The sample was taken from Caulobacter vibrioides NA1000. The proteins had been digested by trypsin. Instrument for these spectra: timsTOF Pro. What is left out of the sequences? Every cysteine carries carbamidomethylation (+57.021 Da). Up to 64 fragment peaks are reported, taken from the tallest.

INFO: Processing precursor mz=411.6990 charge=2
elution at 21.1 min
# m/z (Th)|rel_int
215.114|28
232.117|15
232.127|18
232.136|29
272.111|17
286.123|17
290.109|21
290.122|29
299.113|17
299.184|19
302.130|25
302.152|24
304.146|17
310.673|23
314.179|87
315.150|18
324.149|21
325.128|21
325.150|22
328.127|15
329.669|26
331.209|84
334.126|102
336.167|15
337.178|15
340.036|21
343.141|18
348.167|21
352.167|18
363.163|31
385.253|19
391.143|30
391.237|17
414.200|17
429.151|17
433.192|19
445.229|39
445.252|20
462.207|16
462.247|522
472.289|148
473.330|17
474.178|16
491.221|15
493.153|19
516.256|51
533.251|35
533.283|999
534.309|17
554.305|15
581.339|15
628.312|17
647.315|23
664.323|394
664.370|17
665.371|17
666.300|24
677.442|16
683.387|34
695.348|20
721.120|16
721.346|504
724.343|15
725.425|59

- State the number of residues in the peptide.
  Its length is 8 residues.

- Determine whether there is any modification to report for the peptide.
  No, none.

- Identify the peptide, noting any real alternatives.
  TGMAMVGR
Probability: 99%

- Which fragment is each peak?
  232.14 y_2; 331.21 y_3; 462.25 y_4; 533.28 y_5; 664.32 y_6; 721.35 y_7; 215.11 y_2-NH3; 314.18 y_3-NH3; 516.26 y_5-NH3; 324.15 y_6-NH3^2+; 343.14 b_4-H2O; 474.18 b_5-H2O; 302.15 internal AMV; 334.13 internal MAM; 391.14 internal GMAM; 433.19 internal MAMV

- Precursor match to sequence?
  A theoretical m/z of 411.7017 puts the error at -6.5 ppm.

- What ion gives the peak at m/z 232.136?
  m/z 232.136 is assigned as y_2, that is, the last 2 residues (GR), charge 1+.